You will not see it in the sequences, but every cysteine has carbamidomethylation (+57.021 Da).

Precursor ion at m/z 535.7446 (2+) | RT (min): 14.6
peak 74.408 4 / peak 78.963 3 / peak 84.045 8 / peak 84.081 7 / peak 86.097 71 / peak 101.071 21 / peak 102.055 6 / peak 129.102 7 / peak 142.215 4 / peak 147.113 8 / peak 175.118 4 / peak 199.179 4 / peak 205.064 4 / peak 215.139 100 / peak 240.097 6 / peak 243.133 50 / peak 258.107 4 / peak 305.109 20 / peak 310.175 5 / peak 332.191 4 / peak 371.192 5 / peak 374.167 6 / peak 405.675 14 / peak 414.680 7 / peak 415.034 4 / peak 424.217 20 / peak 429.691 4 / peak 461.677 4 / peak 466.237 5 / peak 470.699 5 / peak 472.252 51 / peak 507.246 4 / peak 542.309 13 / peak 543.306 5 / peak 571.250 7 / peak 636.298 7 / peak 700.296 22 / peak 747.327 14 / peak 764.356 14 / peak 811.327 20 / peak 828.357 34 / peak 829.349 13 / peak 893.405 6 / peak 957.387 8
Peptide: LEQEM[Oxidation]GGYK (prob. 99%)
Calculated monoisotopic mass: 1069.4750 Da; Mass error: -0.3 ppm; Matched intensity: 72%; Backbone bonds with an ion: 7 of 8; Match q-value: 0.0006; Organism: Psylliodes chrysocephalus; Precursor neutral mass: 1069.475 Da; Stretches of unproven order: none
Fragment matches:
mz,ion
215.139,a2
86.097,immonium L/I
243.133,b2
828.357,y7
700.296,y6
101.071,immonium Q
424.217,y4
811.327,y7-NH3
405.675,y7-H2O^2
764.356,y7-CH4SO
957.387,y8
84.045,immonium E-H2O
147.113,y1
129.102,y1-H2O
571.250,y5
414.680,y7^2
636.298,y6-CH4SO
84.081,immonium K-NH3
240.097,internal EQ-H2O
102.055,immonium E
371.192,b3
310.175,y2
258.107,internal EQ
205.064,internal M[Oxidation]G

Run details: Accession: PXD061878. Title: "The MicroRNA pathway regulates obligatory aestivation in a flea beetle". Organism of origin: Psylliodes chrysocephalus. Conditions of this sample: material: whole body, adult females (pool of 4). The digesting enzyme was trypsin. MS2 spectra: HCD, acquired on Q Exactive.